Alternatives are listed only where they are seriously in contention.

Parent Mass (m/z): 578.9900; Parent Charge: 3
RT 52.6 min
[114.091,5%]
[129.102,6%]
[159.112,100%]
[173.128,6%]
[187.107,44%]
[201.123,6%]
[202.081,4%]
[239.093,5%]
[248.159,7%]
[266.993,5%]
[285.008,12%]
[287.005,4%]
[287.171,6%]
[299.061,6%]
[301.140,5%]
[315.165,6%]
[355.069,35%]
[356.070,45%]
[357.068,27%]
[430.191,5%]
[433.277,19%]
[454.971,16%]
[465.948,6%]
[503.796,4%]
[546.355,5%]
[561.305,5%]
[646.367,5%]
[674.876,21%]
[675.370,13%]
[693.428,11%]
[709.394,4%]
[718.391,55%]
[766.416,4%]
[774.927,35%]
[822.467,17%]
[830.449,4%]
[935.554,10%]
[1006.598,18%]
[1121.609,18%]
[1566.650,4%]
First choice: SVISGGLDALEFIGKKT (prob. 99%)
Elemental formula: C78H131N19O25
Theoretical neutral mass: 1733.9564 Da
Error: -4.7 ppm
Matched intensity: 66%
Protein: Protein FAM114A2 (FAM114A2, Q9NRY5)
Order not shown by the fragments: S1-V2, G6-L7, G14-K15, K16-T17
Peak labels: 159.112 a2; 718.391 y14++; 187.107 b2; 774.927 y15++; 674.876 y13++; 433.277 y4; 1121.609 y10; 1006.598 y9; 822.467 y7; 693.428 y6; 935.554 y8; 248.159 y2; 173.128 internal-IS-CO; 201.123 internal-IS; 315.165 internal-ISGG; 546.355 y5; 646.367 y12++; 561.305 y10++; 503.796 y9++; 202.081 internal-SGG; 709.394 y14-H2O++; 766.416 y15-NH3++

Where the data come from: Sampled organism(s): Homo sapiens. Peptide fragmentation: HCD.